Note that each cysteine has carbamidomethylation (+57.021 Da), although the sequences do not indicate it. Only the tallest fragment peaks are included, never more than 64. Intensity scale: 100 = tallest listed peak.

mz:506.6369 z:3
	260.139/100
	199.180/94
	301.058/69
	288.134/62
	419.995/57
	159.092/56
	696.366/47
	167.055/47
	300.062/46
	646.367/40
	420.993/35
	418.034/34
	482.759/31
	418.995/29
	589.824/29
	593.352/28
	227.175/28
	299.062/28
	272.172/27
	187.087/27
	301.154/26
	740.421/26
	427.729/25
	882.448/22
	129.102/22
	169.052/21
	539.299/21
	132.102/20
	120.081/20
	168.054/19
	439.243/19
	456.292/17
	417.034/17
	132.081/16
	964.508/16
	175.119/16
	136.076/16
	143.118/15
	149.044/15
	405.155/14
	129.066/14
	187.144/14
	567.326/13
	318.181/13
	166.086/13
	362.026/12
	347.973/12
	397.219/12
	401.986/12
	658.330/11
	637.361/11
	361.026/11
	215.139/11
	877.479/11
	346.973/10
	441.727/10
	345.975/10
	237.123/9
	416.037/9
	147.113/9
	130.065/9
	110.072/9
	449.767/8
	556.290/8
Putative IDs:
#1 LILTLSHFHAIPR | 99%
Mods: none; Chemical formula: C72H116N20O16; Theoretical neutral mass: 1516.8878 Da; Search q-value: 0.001; From protein: APA1_2 (A0A0F7SX69); Residues: 280-292; Species: Phaffia rhodozyma; Precursor neutral mass: 1516.889 Da; Specificity: one end was not made by the enzyme
Peak labels: y1 at 175.119 | y2 at 272.172 | y4 at 456.292 | y5 at 593.352 | y6 at 740.421 | y7 at 877.479 | y7^2 at 439.243 | y8 at 964.508 | y8^2 at 482.759 | y9^2 at 539.299 | y10^2 at 589.824 | y11^2 at 646.367 | b2 at 227.175 | b10^2 at 567.326 | y11-H2O^2 at 637.361 | a2 at 199.180 | imm H at 110.072 | imm F at 120.081

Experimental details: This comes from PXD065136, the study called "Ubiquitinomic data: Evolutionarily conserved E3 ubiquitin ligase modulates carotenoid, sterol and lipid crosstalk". The specimen is from Phaffia rhodozyma. Experimental condition: strain: CBS 6938; genotype: wild type; material: cells; time: 12 h culture; extract: K-ε-GG ubiquitin remnant peptide enrichment. Digestion enzyme: trypsin. Instrument: Q Exactive HF-X; fragmentation: HCD.